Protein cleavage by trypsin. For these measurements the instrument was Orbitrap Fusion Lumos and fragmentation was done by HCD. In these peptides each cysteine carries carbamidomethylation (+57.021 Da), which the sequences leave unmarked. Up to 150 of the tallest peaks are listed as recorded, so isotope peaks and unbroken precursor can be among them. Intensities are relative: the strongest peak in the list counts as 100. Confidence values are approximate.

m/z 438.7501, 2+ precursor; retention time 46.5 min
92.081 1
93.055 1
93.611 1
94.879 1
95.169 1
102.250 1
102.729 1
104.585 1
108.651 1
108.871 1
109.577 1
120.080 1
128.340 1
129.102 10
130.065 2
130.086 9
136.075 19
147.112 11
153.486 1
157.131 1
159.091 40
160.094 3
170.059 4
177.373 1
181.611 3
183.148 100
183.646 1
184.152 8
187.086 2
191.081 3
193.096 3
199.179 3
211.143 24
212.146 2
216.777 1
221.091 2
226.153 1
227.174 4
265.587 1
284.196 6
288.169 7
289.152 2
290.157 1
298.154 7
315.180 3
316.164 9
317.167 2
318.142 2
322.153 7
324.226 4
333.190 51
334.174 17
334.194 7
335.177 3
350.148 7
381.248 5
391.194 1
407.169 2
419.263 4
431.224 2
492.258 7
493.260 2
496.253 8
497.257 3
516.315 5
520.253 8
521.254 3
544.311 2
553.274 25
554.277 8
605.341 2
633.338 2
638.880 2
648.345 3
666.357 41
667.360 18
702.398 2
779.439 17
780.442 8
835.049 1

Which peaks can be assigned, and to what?
y1-H2O = 129.10, y1-NH3 = 130.09, imm Y = 136.08, y1 = 147.11, imm W = 159.09, imm W isotope = 160.09, a2 = 183.15, a2 isotope = 184.15, int GY-CO = 193.10, int IL-CO = 199.18, b2 = 211.14, b2 isotope = 212.15, int GY = 221.09, int IL = 227.17, int ILG = 284.20, y2-H2O = 315.18, y2-NH3 = 316.16, y2-NH3 isotope = 317.17, int YW-CO = 322.15, b3 = 324.23, y2 = 333.19, int LGY = 334.17, y2 isotope = 334.19, int LGY isotope = 335.18, int YW = 350.15, b4 = 381.25, int GYW = 407.17, y3 = 496.25, y3 isotope = 497.26, a5 = 516.32, int LGYW = 520.25, int LGYW isotope = 521.25, b5 = 544.31, y4 = 553.27, y4 isotope = 554.28, y5 = 666.36, y5 isotope = 667.36, y6 = 779.44, y6 isotope = 780.44

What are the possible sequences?
* PILGYWK	0.99

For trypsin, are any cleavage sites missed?
Missed cleavages: none.

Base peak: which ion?
m/z 183.148, ion a2, the first 2 residues (PI), charge 1+, minus CO.

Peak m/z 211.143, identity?
Peak m/z 211.143 -> b2: the first 2 residues (PI), charge 1+.